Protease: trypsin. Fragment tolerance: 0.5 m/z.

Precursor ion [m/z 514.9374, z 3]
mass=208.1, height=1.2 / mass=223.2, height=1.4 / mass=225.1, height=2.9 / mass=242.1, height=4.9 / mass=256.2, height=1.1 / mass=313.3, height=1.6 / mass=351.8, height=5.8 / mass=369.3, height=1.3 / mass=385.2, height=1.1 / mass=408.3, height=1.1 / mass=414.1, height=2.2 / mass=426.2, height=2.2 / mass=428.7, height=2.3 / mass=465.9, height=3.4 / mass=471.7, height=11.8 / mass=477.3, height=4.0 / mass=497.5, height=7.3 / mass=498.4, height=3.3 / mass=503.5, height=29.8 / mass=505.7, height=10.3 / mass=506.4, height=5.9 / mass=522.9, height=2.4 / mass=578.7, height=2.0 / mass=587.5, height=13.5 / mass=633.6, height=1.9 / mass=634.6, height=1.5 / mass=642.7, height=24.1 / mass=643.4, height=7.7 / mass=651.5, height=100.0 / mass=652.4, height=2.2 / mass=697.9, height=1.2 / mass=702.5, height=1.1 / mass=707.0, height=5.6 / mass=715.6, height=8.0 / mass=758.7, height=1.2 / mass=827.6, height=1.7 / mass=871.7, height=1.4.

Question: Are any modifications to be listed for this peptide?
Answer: No.

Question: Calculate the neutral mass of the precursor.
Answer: The calculation (m/z − 1.00728) × 3 returns 1541.790 Da.

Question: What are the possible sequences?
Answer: LQQELNDKENRR
Estimated confidence: 99%

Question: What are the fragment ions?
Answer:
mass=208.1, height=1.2 [n/a] / mass=223.2, height=1.4 [n/a] / mass=225.1, height=2.9 [b2-NH3] / mass=242.1, height=4.9 [b2] / mass=256.2, height=1.1 [n/a] / mass=313.3, height=1.6 [n/a] / mass=351.8, height=5.8 [y5(2+)] / mass=369.3, height=1.3 [n/a] / mass=385.2, height=1.1 [n/a] / mass=408.3, height=1.1 [n/a] / mass=414.1, height=2.2 [n/a] / mass=426.2, height=2.2 [n/a] / mass=428.7, height=2.3 [n/a] / mass=465.9, height=3.4 [n/a] / mass=471.7, height=11.8 [y11-H2O(3+) or y11-NH3(3+)] / mass=477.3, height=4.0 [n/a] / mass=497.5, height=7.3 [n/a] / mass=498.4, height=3.3 [n/a] / mass=503.5, height=29.8 [n/a] / mass=505.7, height=10.3 [n/a] / mass=506.4, height=5.9 [n/a] / mass=522.9, height=2.4 [y8(2+)] / mass=578.7, height=2.0 [n/a] / mass=587.5, height=13.5 [y9(2+)] / mass=633.6, height=1.9 [n/a] / mass=634.6, height=1.5 [n/a] / mass=642.7, height=24.1 [y10-H2O(2+) or y10-NH3(2+)] / mass=643.4, height=7.7 [n/a] / mass=651.5, height=100.0 [y10(2+)] / mass=652.4, height=2.2 [n/a] / mass=697.9, height=1.2 [n/a] / mass=702.5, height=1.1 [n/a] / mass=707.0, height=5.6 [n/a] / mass=715.6, height=8.0 [y11(2+)] / mass=758.7, height=1.2 [n/a] / mass=827.6, height=1.7 [n/a] / mass=871.7, height=1.4 [n/a].

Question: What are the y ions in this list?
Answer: y5, y8, y9, y10 and y11.